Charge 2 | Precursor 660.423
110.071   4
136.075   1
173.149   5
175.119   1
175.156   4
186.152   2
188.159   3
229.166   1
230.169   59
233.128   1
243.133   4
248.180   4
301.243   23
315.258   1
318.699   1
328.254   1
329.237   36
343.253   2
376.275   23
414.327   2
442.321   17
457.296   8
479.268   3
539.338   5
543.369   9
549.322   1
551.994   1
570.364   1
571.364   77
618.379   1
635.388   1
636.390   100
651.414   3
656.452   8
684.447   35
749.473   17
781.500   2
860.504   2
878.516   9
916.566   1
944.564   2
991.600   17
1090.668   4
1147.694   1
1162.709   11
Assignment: (tmt)-LVEIPYK(tmt)
Probability: 99%
Calculated monoisotopic mass: 1318.8266 Da
Share of listed intensity explained: 74%
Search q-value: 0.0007
Neutral mass: 1318.831 Da
Fragment matches: 376.275 -> y1 | 539.338 -> y2 | 636.390 -> y3 | 749.473 -> y4 | 878.516 -> y5 | 343.253 -> b1 | 442.321 -> b2 | 571.364 -> b3 | 684.447 -> b4 | 781.500 -> b5 | 944.564 -> b6 | 618.379 -> y3-H2O | 860.504 -> y5-H2O | 315.258 -> a1 | 414.327 -> a2 | 543.369 -> a3 | 656.452 -> a4 | 916.566 -> a6 | 651.414 -> precursor-H2O++ | 243.133 -> int EI | 136.075 -> Y immonium | 230.169 -> cleaved tag

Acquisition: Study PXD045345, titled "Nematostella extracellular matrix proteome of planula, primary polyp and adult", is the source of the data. Origin (species): Nematostella vectensis. The sample: material: decellularized mesoglea (extracellular matrix). The proteins underwent trypsin digestion. Acquisition was done on Q Exactive.